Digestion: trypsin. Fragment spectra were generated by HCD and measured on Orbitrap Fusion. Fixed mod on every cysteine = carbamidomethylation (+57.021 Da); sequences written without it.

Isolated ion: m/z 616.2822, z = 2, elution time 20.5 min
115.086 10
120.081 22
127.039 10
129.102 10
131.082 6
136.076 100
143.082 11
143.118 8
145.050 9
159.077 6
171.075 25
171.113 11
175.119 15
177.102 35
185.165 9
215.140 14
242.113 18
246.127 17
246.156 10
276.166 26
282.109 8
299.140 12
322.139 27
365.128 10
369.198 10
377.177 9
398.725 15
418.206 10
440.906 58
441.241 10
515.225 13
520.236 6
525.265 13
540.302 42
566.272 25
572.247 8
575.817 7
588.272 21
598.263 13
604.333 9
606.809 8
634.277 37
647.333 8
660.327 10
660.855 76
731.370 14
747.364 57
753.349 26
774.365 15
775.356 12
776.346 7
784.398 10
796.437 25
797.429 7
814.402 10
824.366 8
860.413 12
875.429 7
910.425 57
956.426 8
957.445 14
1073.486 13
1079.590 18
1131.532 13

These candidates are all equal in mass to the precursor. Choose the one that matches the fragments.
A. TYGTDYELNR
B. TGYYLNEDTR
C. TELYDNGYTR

Chosen: B (TGYYLNEDTR).

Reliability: almost certain
Peak annotations: y1 = 175.119 | y2 = 276.166 | y4 = 520.236 | y5 = 634.277 | y6 = 747.364 | y7 = 910.425 | y8 = 1073.486 | b2 = 159.077 | b3 = 322.139 | a2 = 131.082 | imm Y = 136.076